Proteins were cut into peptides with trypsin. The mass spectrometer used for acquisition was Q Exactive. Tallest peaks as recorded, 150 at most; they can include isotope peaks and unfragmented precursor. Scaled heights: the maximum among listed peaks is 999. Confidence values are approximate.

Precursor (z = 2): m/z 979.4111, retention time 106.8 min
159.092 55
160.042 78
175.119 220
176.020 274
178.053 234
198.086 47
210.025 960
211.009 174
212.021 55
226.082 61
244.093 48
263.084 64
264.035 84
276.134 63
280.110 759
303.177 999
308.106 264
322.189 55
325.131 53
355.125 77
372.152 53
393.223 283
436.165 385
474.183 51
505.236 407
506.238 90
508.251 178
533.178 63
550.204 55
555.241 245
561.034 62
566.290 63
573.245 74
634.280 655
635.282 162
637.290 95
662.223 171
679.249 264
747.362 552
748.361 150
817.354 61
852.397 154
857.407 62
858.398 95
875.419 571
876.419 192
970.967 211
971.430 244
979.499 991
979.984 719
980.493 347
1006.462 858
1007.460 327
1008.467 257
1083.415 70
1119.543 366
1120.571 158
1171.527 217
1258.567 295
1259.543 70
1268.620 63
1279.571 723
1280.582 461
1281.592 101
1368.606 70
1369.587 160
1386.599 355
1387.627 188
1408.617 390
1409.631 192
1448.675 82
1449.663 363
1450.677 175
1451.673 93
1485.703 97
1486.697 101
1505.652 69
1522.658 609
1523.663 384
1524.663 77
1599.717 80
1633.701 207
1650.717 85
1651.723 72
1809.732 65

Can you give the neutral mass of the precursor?
1956.808 Da, from (m/z − 1.00728) × 2.

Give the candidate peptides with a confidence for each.
C(cam)FQNEC(cam)LMQIESDQR
Probability: 0.99

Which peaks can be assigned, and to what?
y1 (175.119), internal NE-H2O (226.082), internal NE (244.093), internal FQ (276.134), a2 (280.110), y2 (303.177), b2 (308.106), internal QNE (372.152), b3 (436.165), y4 (505.236), y4 iso1 (506.238), b4-NH3 (533.178), b4 (550.204), y5 (634.280), y5 iso1 (635.282), b5-NH3 (662.223), b5 (679.249), y6 (747.362), y6 iso1 (748.361), y13-NH3++ (817.354), y7-H2O (857.407), y7-NH3 (858.398), y7 (875.419), y7 iso1 (876.419), y8 (1006.462), y8 iso1 (1007.460), y8 iso2 (1008.467), y9 (1119.543), y10 (1279.571), y10 iso1 (1280.582), y10 iso2 (1281.592), y11 (1408.617), y11 iso1 (1409.631), y12 (1522.658), y12 iso1 (1523.663), y12 iso2 (1524.663), y13-NH3 (1633.701), y13 (1650.717), y13 iso1 (1651.723)

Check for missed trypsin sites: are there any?
There are none.